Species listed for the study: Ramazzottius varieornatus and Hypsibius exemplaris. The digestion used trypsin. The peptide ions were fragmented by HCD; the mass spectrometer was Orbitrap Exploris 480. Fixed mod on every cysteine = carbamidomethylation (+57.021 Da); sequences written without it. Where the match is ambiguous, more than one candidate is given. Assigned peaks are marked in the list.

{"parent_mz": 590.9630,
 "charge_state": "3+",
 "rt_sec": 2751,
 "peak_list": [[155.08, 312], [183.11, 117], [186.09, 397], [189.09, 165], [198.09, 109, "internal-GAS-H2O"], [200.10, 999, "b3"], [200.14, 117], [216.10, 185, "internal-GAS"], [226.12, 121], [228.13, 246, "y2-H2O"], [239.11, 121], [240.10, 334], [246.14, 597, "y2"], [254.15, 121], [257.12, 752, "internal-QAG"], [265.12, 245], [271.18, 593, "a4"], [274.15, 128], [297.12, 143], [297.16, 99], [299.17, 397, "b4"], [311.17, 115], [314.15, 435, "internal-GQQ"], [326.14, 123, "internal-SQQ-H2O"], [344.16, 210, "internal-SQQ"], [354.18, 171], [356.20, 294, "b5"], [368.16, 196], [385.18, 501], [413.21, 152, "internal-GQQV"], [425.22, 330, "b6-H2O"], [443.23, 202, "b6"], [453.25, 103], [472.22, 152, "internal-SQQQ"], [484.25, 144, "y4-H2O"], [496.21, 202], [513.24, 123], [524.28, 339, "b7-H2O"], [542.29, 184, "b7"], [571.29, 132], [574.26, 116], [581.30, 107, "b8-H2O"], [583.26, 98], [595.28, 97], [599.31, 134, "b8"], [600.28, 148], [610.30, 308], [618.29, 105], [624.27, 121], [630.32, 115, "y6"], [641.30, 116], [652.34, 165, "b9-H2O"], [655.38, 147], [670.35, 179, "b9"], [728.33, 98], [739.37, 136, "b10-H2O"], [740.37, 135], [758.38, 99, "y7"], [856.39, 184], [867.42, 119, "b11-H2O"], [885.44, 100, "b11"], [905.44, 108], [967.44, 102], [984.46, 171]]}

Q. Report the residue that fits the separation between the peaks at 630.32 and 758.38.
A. The peaks are 128.06 apart, matching glutamine (Q) with residue mass 128.06.

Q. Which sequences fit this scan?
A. AGAVGSVGASQQQAGQQVQ 99%

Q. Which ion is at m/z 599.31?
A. The signal at m/z 599.31 corresponds to b8, namely the first 8 residues (AGAVGSVG), charge 1+.

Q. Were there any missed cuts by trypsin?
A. There are none.

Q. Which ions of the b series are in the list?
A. b3, b4, b5, b6, b7, b8, b9 and b11.